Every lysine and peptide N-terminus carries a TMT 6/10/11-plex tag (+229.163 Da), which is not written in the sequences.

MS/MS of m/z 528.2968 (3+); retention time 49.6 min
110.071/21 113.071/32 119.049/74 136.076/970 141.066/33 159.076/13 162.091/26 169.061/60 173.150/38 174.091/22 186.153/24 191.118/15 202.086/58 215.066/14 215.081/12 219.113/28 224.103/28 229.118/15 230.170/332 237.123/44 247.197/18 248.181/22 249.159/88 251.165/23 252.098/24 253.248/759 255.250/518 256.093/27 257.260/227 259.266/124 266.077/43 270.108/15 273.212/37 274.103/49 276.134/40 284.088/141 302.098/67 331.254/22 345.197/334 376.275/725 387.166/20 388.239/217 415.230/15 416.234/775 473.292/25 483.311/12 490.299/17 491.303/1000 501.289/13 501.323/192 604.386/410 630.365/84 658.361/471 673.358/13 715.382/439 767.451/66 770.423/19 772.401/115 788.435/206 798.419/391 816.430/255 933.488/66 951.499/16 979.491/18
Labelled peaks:
mz,ion
376.275,y1
491.303,y2
604.386,y3
767.451,y4
345.197,b1
416.234,b2
658.361,b4
715.382,b5
816.430,b6
979.491,b7
473.292,y2-18
798.419,b6-18
388.239,a2
501.323,a3
630.365,a4
788.435,a6
951.499,a7
141.066,int. GT-18
159.076,int. GT
229.118,int. ID
136.076,Y immonium
230.170,intact tag
Best match: DAIEGTYIDK
ID confidence: firm
Modifications: only the fixed ones | Elemental formula: C65[13C]8H117N13[15N]2O23 | Theoretical neutral mass: 1581.8656 Da | Error: +1.9 ppm | Measured neutral mass: 1581.869 Da | Order not shown by the fragments: I3-E4

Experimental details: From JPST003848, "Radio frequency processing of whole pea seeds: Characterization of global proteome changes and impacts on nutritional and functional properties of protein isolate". The specimen is from Lathyrus oleraceus subsp. oleraceus. Conditions of this sample: material: seed protein isolate. Proteolytic enzyme: trypsin. The mass spectrometer was Q Exactive.